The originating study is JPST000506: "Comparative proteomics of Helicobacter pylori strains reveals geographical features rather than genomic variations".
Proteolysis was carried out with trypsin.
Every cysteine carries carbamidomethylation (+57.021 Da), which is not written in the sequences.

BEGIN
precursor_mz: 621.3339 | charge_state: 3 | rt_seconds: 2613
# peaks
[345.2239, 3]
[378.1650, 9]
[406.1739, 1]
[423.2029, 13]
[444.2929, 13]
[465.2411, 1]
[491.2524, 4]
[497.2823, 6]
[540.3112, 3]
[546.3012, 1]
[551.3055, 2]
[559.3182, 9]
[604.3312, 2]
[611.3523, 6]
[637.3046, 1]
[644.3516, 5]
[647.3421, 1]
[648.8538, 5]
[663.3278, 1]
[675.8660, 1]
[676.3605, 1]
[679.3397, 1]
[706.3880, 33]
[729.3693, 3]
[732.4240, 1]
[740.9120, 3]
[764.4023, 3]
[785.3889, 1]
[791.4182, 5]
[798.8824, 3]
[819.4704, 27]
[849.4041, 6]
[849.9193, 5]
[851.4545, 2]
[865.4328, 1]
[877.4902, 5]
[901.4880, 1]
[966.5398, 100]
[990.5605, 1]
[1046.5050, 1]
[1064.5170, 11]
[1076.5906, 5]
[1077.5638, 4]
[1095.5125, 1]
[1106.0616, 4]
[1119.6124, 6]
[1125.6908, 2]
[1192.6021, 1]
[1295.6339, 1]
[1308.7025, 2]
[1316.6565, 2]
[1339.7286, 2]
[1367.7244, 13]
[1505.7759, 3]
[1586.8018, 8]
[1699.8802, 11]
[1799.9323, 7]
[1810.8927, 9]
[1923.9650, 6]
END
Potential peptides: no confident match